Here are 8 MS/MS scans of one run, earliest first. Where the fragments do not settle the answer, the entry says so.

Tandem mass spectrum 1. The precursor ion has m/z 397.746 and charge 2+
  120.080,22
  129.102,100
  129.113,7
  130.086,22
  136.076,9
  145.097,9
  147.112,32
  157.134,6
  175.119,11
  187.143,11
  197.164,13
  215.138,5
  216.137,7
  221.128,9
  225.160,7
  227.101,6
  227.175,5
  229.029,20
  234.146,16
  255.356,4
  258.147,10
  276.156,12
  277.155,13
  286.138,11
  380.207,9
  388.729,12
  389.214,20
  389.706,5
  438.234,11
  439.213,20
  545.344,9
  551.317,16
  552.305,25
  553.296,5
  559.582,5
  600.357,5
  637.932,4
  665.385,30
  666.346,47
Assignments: nothing assigned
Peptide: unknown

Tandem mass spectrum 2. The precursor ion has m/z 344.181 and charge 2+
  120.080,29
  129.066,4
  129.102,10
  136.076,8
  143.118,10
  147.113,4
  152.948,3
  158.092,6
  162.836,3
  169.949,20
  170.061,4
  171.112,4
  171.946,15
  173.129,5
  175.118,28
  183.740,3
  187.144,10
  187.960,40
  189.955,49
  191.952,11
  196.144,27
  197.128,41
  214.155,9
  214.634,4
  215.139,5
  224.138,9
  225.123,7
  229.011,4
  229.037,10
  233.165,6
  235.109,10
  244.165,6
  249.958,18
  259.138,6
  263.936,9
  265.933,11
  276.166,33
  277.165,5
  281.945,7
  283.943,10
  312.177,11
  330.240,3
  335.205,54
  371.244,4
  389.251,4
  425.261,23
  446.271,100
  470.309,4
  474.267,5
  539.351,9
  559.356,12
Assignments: nothing assigned
Peptide: none found

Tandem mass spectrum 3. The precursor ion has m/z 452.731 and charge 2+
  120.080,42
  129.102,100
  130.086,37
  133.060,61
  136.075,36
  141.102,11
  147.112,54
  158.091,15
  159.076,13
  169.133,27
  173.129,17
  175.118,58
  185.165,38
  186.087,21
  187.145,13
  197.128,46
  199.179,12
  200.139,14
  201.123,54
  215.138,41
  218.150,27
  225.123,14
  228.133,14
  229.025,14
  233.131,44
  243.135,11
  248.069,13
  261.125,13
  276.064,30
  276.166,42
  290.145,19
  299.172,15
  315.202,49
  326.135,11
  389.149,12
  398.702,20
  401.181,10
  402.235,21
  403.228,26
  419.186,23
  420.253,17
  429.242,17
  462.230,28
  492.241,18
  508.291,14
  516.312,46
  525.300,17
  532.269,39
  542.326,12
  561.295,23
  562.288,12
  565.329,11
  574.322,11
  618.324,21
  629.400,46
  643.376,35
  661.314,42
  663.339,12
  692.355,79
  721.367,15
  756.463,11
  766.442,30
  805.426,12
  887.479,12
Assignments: 147.11 [y(1) +K] | 218.15 [y(2) +A] | 403.23 [y(4) +NA] | 516.31 [y(5) +I] | 629.40 [y(6) +L] | 315.20 [y(6) 2+] | 276.06 [b(2) +DC[+57.0215]] | 389.15 [b(3) +L] | 129.10 [y(1)-H2O] | 130.09 [y(1)-NH3] | 200.14 [y(2)-H2O] | 201.12 [y(2)-NH3] | 248.07 [a(2)] | 299.17 [internal INA]
Peptide: DC[+57.0215]LINAAK
Probability: 75%
Alternatives: none of these [25%]
Probably mixed in: M[+15.9949]LTINPAK (2+, m/z 452.25): 261.13 [b(2)] | 429.24 [y(4)] | 542.33 [y(5)] | 643.38 [y(6)] | 756.46 [y(7)]

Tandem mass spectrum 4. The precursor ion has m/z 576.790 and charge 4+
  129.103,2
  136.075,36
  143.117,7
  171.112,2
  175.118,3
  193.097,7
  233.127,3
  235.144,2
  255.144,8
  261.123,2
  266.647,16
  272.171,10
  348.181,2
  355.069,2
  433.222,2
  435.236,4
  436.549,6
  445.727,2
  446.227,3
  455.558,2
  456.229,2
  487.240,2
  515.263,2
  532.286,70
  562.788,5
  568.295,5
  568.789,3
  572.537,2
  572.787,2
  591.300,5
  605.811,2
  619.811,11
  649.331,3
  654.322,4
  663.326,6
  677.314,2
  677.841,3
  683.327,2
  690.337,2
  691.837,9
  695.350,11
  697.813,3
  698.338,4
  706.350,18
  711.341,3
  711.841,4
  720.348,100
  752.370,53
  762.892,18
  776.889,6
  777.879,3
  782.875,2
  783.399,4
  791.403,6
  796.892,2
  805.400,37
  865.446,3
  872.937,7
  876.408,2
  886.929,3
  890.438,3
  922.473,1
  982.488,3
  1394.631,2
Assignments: nothing assigned
Peptide: unassigned

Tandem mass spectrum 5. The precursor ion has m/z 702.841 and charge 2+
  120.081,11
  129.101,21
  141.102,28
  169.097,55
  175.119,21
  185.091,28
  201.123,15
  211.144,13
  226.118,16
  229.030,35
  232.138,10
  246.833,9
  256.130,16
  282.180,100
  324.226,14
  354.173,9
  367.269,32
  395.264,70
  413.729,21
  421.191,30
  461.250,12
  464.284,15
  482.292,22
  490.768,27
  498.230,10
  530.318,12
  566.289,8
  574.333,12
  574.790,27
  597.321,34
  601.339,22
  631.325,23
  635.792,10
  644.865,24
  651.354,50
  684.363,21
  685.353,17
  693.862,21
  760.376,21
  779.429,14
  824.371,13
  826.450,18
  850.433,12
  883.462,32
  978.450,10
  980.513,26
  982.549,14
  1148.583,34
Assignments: nothing assigned
Peptide: no reliable match

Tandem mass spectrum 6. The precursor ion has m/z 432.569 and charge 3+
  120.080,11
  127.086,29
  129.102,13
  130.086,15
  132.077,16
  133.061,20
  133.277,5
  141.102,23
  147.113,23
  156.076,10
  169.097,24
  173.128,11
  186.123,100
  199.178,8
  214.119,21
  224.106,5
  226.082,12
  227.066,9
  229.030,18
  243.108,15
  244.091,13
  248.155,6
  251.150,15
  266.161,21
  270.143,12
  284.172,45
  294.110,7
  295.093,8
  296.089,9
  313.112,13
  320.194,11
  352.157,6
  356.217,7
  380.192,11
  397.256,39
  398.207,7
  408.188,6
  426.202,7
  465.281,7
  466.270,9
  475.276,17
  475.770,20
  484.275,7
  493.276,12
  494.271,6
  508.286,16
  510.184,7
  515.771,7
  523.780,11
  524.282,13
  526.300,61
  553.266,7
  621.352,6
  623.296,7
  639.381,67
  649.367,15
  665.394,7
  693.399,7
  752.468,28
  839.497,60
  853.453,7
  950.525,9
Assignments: 147.11 [y(1) +K] | 284.17 [y(2) +H] | 526.30 [y(4) +IE] | 639.38 [y(5) +L] | 320.19 [y(5) 2+] | 356.22 [b(3) +ELI] | 129.10 [y(1)-H2O] | 130.09 [y(1)-NH3] | 266.16 [y(2)-H2O] | 508.29 [y(4)-H2O] | 380.19 [internal IEH] | 493.28 [internal LIEH]
Peptide: ELIDWLIEHK
Probability: 60%
Alternatives: ELIDWLEIHK [10%]; none of these [30%]
Two adjacent residues could be the other way round.

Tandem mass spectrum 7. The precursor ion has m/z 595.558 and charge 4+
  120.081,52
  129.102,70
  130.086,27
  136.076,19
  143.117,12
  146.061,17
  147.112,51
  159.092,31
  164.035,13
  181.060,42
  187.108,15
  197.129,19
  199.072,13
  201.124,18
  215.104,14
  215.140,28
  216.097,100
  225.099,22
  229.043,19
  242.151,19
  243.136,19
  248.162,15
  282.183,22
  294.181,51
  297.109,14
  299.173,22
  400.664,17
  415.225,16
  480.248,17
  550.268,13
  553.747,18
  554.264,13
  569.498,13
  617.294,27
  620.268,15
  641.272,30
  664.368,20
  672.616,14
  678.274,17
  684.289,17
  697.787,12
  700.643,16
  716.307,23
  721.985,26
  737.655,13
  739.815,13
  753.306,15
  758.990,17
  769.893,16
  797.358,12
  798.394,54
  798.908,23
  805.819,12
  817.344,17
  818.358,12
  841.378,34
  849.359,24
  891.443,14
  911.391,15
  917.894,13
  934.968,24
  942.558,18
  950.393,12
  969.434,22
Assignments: nothing assigned
Peptide: no confident match

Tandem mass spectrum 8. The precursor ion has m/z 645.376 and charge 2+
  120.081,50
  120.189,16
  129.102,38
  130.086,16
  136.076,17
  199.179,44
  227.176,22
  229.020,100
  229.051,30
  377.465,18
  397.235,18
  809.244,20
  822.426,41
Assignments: 822.43 [y(7)] | 227.18 [b(2) +LL] | 129.10 [y(1)-H2O] | 130.09 [y(1)-NH3] | 199.18 [a(2)] | 120.08 [Imm-F]
Peptide: LLLQAIQSFEK
Probability: 60%
Alternatives: none of these [40%]

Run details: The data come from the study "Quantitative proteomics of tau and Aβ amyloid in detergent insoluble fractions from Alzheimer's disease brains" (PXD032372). Species sampled: Homo sapiens. Recorded for this sample: material: frontal cortex; clinical group: Alzheimer's disease. Protease used: trypsin. For these measurements the instrument was Orbitrap Eclipse and fragmentation was done by HCD.